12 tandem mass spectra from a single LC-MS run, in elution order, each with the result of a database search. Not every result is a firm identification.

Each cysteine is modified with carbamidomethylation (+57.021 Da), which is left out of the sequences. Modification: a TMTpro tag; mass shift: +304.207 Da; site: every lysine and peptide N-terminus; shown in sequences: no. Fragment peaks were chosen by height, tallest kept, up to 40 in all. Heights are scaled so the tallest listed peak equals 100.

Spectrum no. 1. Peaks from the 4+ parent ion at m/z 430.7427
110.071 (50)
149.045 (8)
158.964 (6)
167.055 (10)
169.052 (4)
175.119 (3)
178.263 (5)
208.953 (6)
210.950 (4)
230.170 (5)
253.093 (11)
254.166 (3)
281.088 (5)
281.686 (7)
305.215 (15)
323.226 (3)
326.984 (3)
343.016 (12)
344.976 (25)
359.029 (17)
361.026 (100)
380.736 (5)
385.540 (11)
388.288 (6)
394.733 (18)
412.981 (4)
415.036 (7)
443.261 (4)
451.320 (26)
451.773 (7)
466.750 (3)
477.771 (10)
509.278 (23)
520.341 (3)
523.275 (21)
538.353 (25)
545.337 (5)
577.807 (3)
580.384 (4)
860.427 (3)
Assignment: TRPEPCHSK [0.99]
Formula: C61[13C]14H124N18[15N]4O21S
Intensity explained: 36%
Cleavages seen: 6 of 8
Source protein: Plasma kallikrein (Klkb1, P26262)
Protein's organism: Mus musculus
Annotation: 110.071: Imm-H; 281.686: b_2++; 305.215: cleaved tag; 394.733: b_4++; 443.261: b_5++; 451.320: y_1+; 466.750: y_5++; 520.341: y_2-H2O+; 523.275: b_6++; 538.353: y_2+; 545.337: b_2-NH3+

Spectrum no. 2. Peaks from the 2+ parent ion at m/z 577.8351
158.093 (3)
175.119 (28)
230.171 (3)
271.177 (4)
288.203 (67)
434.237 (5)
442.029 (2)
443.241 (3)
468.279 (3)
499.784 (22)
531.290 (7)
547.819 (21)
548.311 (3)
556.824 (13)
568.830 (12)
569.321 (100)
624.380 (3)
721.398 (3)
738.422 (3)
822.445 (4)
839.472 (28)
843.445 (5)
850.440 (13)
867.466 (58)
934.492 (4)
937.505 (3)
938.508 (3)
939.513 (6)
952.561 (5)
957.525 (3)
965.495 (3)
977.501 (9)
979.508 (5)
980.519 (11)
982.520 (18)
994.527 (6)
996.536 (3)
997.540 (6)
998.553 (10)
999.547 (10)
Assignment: YRGGEIR [0.95]
Formula: C44[13C]7H84N14[15N]2O14
Intensity explained: 65%
Cleavages seen: 5 of 6
Source protein: Cytochrome b-c1 complex subunit 2, mitochondrial (Uqcrc2, Q9DB77)
Protein's organism: Mus musculus
Annotation: 158.093: y_1-NH3+; 175.119: y_1+; 271.177: y_2-NH3+; 288.203: y_2+; 434.237: b_5++; 468.279: b_1+; 531.290: y_5+; 568.830: p-H2O++; 569.321: p-NH3++; 624.380: b_2+; 721.398: b_4-NH3+; 738.422: b_4+; 839.472: a_5+; 850.440: b_5-NH3+; 867.466: b_5+

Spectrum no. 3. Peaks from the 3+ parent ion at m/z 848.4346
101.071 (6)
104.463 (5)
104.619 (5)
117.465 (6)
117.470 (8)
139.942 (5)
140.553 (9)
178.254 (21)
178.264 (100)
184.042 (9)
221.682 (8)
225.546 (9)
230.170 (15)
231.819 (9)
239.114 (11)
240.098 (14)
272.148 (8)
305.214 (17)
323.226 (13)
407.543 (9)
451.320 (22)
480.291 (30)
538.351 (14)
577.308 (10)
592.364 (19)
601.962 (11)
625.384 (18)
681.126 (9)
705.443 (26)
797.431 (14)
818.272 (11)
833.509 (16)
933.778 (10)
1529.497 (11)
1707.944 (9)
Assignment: SLSLQQQQQDGDNGDSSK [0.90]
Formula: C91[13C]14H173N27[15N]4O41
Intensity explained: 30%
Cleavages seen: 7 of 17
Source protein: Ubiquitin carboxyl-terminal hydrolase 47 (Usp47, Q8BY87)
Protein's organism: Mus musculus
Annotation: 101.071: Imm-Q; 305.214: cleaved tag; 451.320: y_1+; 538.351: y_2+; 592.364: b_3+; 625.384: y_3+; 705.443: b_4+; 797.431: y_5+; 833.509: b_5+

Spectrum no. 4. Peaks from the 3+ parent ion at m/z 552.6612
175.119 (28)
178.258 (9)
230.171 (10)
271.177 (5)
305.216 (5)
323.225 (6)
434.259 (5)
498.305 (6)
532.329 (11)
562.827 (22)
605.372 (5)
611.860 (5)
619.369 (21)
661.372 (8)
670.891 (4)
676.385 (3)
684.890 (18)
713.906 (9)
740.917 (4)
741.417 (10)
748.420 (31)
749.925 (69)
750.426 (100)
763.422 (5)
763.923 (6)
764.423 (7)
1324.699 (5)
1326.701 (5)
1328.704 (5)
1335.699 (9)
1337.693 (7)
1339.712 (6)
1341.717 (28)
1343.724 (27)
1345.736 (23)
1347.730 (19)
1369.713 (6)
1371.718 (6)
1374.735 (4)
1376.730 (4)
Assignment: EKEELMLR [0.98]
Formula: C60[13C]14H128N14[15N]4O21S
Intensity explained: 23%
Cleavages seen: 6 of 7
Source protein: Ezrin (Ezr, P26040)
Protein's organism: Mus musculus
Annotation: 175.119: y_1+; 271.177: y_2-NH3+; 305.216: cleaved tag; 434.259: b_1+; 498.305: b_3++; 532.329: y_4+; 562.827: b_4++; 611.860: y_7++; 619.369: b_5++; 661.372: y_5+; 684.890: b_6++

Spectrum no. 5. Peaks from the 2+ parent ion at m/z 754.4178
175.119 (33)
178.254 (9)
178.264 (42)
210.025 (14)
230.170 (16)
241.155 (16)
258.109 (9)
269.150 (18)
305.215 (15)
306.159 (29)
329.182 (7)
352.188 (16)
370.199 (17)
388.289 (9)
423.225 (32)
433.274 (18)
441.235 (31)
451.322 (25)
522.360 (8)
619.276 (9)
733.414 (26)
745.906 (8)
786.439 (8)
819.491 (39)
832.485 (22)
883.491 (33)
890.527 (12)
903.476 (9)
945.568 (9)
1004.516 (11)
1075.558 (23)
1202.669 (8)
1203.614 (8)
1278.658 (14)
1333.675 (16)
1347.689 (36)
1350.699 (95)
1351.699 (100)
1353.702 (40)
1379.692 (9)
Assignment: QATQVLQEMR [0.99]
Formula: C57[13C]7H111N17[15N]2O20S
Intensity explained: 24%
Cleavages seen: 8 of 9
Source protein: Pleckstrin homology domain-containing family O member 2 (Plekho2, Q8K124)
Protein's organism: Mus musculus
Annotation: 175.119: y_1+; 305.215: cleaved tag; 306.159: y_2+; 329.182: TQV internal; 433.274: b_1+; 733.414: b_4+; 745.906: p-NH3++; 832.485: b_5+; 903.476: y_7+; 945.568: b_6+; 1004.516: y_8+; 1075.558: y_9+; 1202.669: b_8+

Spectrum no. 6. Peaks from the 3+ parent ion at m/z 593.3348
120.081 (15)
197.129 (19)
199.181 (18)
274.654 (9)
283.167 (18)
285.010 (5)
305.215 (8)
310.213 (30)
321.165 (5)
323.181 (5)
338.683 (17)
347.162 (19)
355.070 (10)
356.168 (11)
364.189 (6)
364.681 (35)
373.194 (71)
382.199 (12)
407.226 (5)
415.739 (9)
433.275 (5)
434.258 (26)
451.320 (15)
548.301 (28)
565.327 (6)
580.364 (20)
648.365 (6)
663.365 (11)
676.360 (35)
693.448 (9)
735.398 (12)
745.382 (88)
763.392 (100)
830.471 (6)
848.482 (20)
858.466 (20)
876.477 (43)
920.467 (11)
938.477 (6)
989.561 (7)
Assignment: QTESTSFLEK [0.90]
Formula: C66[13C]14H130N14[15N]4O26
Intensity explained: 12%
Cleavages seen: 6 of 9
Source protein: Proteasome subunit alpha type-6 (Psma6, Q9QUM9)
Protein's organism: Mus musculus
Annotation: 120.081: Imm-F; 305.215: cleaved tag; 433.275: b_1+; 451.320: y_1+; 580.364: y_2+; 663.365: b_3+; 693.448: y_3+; 920.467: b_6-H2O+; 938.477: b_6+

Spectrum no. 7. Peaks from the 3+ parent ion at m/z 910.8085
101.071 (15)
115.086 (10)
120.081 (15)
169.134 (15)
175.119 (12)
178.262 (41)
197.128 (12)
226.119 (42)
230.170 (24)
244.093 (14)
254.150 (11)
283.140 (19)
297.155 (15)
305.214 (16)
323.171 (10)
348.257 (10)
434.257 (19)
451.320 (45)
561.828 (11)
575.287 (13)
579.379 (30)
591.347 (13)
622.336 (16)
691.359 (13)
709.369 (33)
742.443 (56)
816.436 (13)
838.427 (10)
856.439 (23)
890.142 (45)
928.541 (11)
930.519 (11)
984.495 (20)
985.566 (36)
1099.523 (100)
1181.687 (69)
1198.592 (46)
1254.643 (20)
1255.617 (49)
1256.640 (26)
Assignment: KMEGDLNEM(ox)EIQLSQANR [0.40] or KM(ox)EGDLNEMEIQLSQANR [0.15]
Annotation (best match): 101.071: Imm-Q; 175.119: y_1+; 305.214: cleaved tag; 575.287: y_5+; 816.436: y_7+

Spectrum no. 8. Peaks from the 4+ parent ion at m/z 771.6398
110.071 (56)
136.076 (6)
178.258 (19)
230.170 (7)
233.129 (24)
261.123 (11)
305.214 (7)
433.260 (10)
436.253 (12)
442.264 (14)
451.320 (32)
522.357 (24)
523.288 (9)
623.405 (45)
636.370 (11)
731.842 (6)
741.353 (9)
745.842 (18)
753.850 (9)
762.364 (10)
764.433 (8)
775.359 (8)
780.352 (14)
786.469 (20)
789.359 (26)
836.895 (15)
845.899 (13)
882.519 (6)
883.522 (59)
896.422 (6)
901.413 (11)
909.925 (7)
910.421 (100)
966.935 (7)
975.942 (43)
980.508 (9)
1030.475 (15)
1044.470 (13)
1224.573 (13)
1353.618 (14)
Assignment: MSLQTDEDEHSIEMHLPYTAK [0.99]
Formula: C121[13C]14H213N29[15N]4O44S2
Intensity explained: 86%
Cleavages seen: 18 of 20
Source protein: Protein MEMO1 (Memo1, Q91VH6)
Protein's organism: Mus musculus
Annotation: 110.071: Imm-H; 136.076: Imm-Y; 233.129: PY-CO internal; 261.123: PY internal; 305.214: cleaved tag; 433.260: y_5-H2O++; 436.253: b_1+; 442.264: y_5++; 451.320: y_1+; 522.357: y_2+; 523.288: b_2+; 623.405: y_3+; 636.370: b_3+; 745.842: b_10++; 764.433: b_4+; 780.352: b_11-H2O++; 786.469: y_4+; 789.359: b_11++; 836.895: b_12-H2O++; 845.899: b_12++; 883.522: y_5+; 901.413: b_13-H2O++; 910.421: b_13++; 966.935: b_14-H2O++; 975.942: b_14++; 980.508: b_6+; 1044.470: b_15++; 1224.573: b_8+; 1353.618: b_9+

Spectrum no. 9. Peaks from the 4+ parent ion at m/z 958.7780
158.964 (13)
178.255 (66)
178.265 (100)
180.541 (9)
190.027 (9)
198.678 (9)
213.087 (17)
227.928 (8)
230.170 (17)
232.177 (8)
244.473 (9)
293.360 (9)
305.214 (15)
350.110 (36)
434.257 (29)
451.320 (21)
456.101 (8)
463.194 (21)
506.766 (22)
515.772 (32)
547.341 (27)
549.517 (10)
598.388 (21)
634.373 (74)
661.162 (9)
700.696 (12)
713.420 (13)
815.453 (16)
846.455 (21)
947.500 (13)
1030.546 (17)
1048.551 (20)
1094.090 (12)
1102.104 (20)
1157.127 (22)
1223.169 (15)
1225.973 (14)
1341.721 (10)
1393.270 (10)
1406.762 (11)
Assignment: EISPDTTLLDLQNNDISELRKDDFK [0.90]
Formula: C149[13C]21H278N36[15N]6O56
Intensity explained: 35%
Cleavages seen: 9 of 24
Source protein: Biglycan (Bgn, P28653)
Protein's organism: Mus musculus
Annotation: 305.214: cleaved tag; 434.257: b_1+; 451.320: y_1+; 547.341: b_2+; 598.388: y_2+; 634.373: b_3+; 713.420: y_3+; 846.455: b_5+; 947.500: b_6+; 1030.546: b_7-H2O+; 1048.551: b_7+; 1157.127: y_14-NH3++

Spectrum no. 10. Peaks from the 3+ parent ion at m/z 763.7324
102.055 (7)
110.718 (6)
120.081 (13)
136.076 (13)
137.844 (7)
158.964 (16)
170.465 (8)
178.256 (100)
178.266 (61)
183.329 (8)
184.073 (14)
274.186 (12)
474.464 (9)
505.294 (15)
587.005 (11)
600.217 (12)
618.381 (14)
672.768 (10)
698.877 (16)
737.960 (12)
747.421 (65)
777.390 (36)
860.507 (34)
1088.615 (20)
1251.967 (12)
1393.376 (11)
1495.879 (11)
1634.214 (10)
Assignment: EALELLDFNYPDQYVR [0.90]
Formula: C99[13C]7H158N22[15N]2O32
Intensity explained: 40%
Cleavages seen: 7 of 15
Source protein: Phosphatidylinositol 4,5-bisphosphate 3-kinase catalytic subunit beta isoform (Pik3cb, Q8BTI9)
Protein's organism: Mus musculus
Annotation: 102.055: Imm-E; 120.081: Imm-F; 136.076: Imm-Y; 274.186: y_2+; 505.294: b_2+; 618.381: b_3+; 747.421: b_4+; 777.390: y_6+; 860.507: b_5+; 1088.615: b_7+

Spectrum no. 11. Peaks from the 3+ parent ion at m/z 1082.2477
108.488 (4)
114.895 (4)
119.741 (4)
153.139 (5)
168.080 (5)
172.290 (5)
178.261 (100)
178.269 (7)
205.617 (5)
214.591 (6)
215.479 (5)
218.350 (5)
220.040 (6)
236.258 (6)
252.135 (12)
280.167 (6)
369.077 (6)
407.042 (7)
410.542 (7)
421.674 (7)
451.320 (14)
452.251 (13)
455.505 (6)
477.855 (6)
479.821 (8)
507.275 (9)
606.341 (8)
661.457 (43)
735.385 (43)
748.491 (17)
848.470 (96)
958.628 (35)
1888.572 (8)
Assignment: SDVEIPATVTAFSFEDDSAPLSPLK [0.90]
Formula: C134[13C]14H232N28[15N]4O48
Intensity explained: 53%
Cleavages seen: 8 of 24
Source protein: Gamma-adducin (Add3, Q9QYB5)
Protein's organism: Mus musculus
Annotation: 451.320: y_1+; 479.821: y_6++; 507.275: b_2+; 606.341: b_3+; 661.457: y_3+; 735.385: b_4+; 748.491: y_4+; 848.470: b_5+; 958.628: y_6+

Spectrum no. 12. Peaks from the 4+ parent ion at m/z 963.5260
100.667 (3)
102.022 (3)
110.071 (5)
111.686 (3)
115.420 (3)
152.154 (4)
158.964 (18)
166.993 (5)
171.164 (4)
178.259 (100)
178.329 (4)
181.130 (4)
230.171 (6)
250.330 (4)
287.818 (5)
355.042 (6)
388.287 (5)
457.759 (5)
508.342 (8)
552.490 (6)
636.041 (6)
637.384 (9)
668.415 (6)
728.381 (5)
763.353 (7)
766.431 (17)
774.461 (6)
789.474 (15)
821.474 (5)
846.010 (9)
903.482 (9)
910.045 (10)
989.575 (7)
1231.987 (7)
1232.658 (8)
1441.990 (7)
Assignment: QLEVEKLELQSALEEAEASLEHEEGK [0.90]
Formula: C149[13C]21H279N35[15N]6O58
Intensity explained: 30%
Cleavages seen: 10 of 25
Source protein: Myosin-6 (Myh6, Q02566)
Protein's organism: Mus musculus
Annotation: 110.071: Imm-H; 508.342: y_2+; 637.384: y_3+; 668.415: b_6++; 766.431: y_4+; 774.461: b_4+; 789.474: b_8++; 846.010: b_9++; 903.482: y_5+; 910.045: b_10++; 1232.658: y_8+

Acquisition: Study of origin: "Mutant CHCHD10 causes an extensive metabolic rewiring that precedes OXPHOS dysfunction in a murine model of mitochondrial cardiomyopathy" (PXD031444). Species of origin: Mus musculus. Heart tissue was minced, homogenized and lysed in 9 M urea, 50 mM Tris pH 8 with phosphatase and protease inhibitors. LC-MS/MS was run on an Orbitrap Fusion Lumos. Conditions of this sample: material: heart. Proteolysis was carried out with trypsin. The instrument in this experiment was Orbitrap Fusion Lumos; ions were fragmented by HCD.